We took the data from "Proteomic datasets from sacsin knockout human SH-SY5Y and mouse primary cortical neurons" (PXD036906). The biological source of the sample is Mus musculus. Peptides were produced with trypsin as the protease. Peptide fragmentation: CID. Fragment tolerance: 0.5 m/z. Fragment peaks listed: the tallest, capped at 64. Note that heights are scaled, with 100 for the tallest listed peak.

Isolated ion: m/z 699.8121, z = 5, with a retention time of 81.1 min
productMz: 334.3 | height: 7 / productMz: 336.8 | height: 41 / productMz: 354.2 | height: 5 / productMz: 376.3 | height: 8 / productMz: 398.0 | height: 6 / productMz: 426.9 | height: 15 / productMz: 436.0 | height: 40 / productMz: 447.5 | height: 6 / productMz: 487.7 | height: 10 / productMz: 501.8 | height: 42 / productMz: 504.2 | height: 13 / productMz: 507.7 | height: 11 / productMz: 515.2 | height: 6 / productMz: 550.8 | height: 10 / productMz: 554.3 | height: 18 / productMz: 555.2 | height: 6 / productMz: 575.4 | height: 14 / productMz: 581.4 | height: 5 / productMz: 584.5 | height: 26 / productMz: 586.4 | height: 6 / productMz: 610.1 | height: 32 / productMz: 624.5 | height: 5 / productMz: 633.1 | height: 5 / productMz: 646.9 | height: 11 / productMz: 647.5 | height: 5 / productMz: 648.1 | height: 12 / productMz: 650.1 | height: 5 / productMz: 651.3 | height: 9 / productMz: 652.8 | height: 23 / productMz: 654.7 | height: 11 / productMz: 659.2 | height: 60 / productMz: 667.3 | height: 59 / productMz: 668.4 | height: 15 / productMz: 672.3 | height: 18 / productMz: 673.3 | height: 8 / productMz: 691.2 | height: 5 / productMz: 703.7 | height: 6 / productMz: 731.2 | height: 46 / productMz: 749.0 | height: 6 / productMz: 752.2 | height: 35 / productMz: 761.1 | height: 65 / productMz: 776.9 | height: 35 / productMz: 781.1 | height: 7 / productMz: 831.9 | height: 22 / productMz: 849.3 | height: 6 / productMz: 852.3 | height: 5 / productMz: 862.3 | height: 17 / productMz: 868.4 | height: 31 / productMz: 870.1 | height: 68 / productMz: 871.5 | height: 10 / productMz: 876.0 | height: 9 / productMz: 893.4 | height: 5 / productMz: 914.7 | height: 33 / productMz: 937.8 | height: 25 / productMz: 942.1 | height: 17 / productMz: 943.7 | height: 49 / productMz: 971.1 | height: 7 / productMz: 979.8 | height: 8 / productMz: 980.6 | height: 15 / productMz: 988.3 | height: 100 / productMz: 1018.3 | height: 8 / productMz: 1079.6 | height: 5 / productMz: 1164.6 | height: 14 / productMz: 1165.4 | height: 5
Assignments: 376.3 [y1+ +K(+229.16)]; 504.2 [y2+ +Q]; 575.4 [y3+ +A]; 672.3 [y4+ +P]; 336.8 [y4++]; 436.0 [y6++ +PT]; 584.5 [y9++ +PSL]; 761.1 [y12++ +PQQ]; 870.1 [y14++ +AF]; 868.4 [y20+++]; 943.7 [y22+++ +PE]; 554.3 [b4+]; 667.3 [b5+ +L]; 893.4 [b7+ +PE]; 731.2 [b10++ +PLK(+229.16)]; 914.7 [b14++]; 988.3 [b15++ +F]; 1164.6 [b18++ +PQQ]; 555.2 [b4+ M+1]; 668.4 [b5+ M+1]; 673.3 [y4+ M+1]
Peptide call: (+229.16)-GPAVLPEPLK(+229.16)PQAAFPQQPSLPTPAQK(+229.16) [almost certain]
Modified residues: a TMT 6/10/11-plex tag on the N-terminus, a TMT 6/10/11-plex tag on K10 and a TMT 6/10/11-plex tag on K27
Elemental formula: C154[13C]12H267N36[15N]3O42
Intensity explained: 55%
Backbone bonds with an ion: 13 of 26
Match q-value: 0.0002
Order not fixed by the main ion series: G1-V4, P6-E7, P8-K10, P11-A13, P16-Q18, P19-L21, P22-T23